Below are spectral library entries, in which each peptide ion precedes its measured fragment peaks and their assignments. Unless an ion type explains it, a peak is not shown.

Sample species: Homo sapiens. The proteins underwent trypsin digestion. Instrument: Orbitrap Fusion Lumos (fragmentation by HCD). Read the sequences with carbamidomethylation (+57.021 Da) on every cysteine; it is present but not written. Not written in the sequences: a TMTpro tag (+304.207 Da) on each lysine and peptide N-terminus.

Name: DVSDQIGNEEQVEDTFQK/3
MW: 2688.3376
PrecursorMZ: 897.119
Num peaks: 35
240.097 7 int(EQ-H2O)
241.082 8 int(EE-H2O)
244.092 10 int(DQ)
258.108 10 int(EQ)
259.092 8 int(EE)
301.114 7 int(GNE)
305.214 14 intact tag
357.176 7 int(DQI)
369.140 8 int(EEQ-H2O)
387.150 8 int(EEQ)
420.241 24 b1
430.156 9 int(GNEE)
451.320 75 y1
519.310 17 b2
562.352 22 y2-NH3
579.379 60 y2
606.342 17 b3
721.369 43 b4
726.447 35 y3
827.494 33 y4
849.427 100 b5
934.516 12 a6
942.521 31 y5
944.501 9 b6-H2O
962.511 82 b6
1019.532 35 b7
1053.555 13 y6-H2O
1071.563 51 y6
1133.575 28 b8
1170.632 23 y7
1262.618 19 b9
1298.693 7 y8
1391.660 31 b10
1519.721 12 b11
1618.788 7 b12
Chance of being right: 0.99

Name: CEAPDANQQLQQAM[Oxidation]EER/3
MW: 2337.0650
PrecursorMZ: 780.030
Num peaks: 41
175.119 9 y1
185.092 3 int(PD-CO)
213.087 22 int(PD)
242.150 3 int(QL)
243.109 6 int(NQ)
257.124 5 int(QQ)
284.124 10 int(APD)
304.161 12 y2
370.208 3 int(QQL)
398.167 11 int(PDAN)
415.193 3 y3-H2O
433.204 7 y3
445.195 3 y7-H2O++
465.245 9 b1
516.241 5 y4-CH4SO
526.225 7 int(PDANQ)
566.293 3 a2
580.239 8 y4
587.278 11 y5-CH4SO
594.288 32 b2
637.330 12 a3
647.314 6 b3-H2O
651.278 15 y5
665.325 100 b3
715.336 13 y6-CH4SO
762.309 4 y6-NH3
843.394 24 y7-CH4SO
877.404 30 b5
889.382 3 y7-H2O
890.367 5 y7-NH3
907.393 21 y7
948.440 25 b6
956.478 26 y8-CH4SO
1020.476 21 y8
1062.483 16 b7
1084.535 16 y9-CH4SO
1131.509 4 y9-NH3
1148.533 11 y9
1190.539 7 b8
1212.593 4 y10-CH4SO
1318.595 4 b9
Chance of being right: 0.99

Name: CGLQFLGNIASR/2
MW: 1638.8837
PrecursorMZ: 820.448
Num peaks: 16
175.119 57 y1
305.214 45 intact tag
465.245 52 b1
522.267 30 b2
607.356 26 a3
617.337 37 y6
635.351 43 b3
763.410 91 b4
811.444 31 precursor-H2O++
811.938 36 precursor-NH3++
877.489 54 y8
910.478 67 b5
1005.547 56 y9
1023.563 38 b6
1175.652 100 y11
1194.625 60 b8
Chance of being right: 0.99

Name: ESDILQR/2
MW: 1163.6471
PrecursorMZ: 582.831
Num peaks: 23
158.092 5 y1-NH3
175.119 46 y1
286.151 17 y2-NH3
303.178 6 y2
305.214 5 intact tag
316.150 3 int(SDI)
399.235 7 y3-NH3
406.263 3 a1
416.262 8 y3
434.257 16 b1
512.319 3 y4-NH3
521.289 3 b2
529.346 100 y4
573.826 6 precursor-H2O++
574.320 4 precursor-NH3++
636.316 83 b3
644.373 5 y5
721.405 4 a4
731.404 25 y6
749.400 52 b4
834.490 3 a5
862.484 33 b5
990.540 8 b6
Chance of being right: 0.99

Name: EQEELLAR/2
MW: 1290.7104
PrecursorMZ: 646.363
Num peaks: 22
158.092 19 y1-NH3
175.119 100 y1
229.129 23 y2-NH3
246.156 13 y2
305.214 19 intact tag
342.214 14 y3-NH3
359.240 9 y3
434.257 39 b1
472.324 59 y4
500.235 9 int(QEEL)
562.316 19 b2
601.366 43 y5
637.356 10 precursor-H2O++
637.851 14 precursor-NH3++
663.363 8 a3
691.358 41 b3
730.410 19 y6
792.409 13 a4
820.401 96 b4
858.467 45 y7
933.484 80 b5
1046.568 34 b6
Chance of being right: 0.99

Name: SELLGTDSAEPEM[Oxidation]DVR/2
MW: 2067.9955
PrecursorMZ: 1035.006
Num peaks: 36
175.119 15 y1
274.187 100 y2
305.215 6 intact tag
389.214 4 y3
392.247 15 b1
472.252 7 y4-CH4SO
493.295 5 a2
521.290 30 b2
606.379 8 a3
634.374 36 b3
698.347 30 y6-CH4SO
747.458 30 b4
762.345 16 y6
804.480 8 b5
905.527 6 b6
985.459 31 y9-CH4SO
1003.007 43 precursor-CH4SO++
1020.554 25 b7
1026.502 14 precursor-NH3++
1049.457 14 y9
1050.460 15 y9 isotope
1107.586 6 b8
1178.623 9 b9
1179.626 9 b9 isotope
1201.533 4 y11-CH4SO
1202.535 5 y11-CH4SO isotope
1258.555 16 y12-CH4SO
1259.558 24 y12-CH4SO isotope
1307.666 28 b10
1308.669 37 b10 isotope
1322.552 8 y12
1323.556 11 y12 isotope
1371.638 9 y13-CH4SO
1372.642 15 y13-CH4SO isotope
1484.722 5 y14-CH4SO
1731.820 5 b14-CH4SO
Chance of being right: 0.99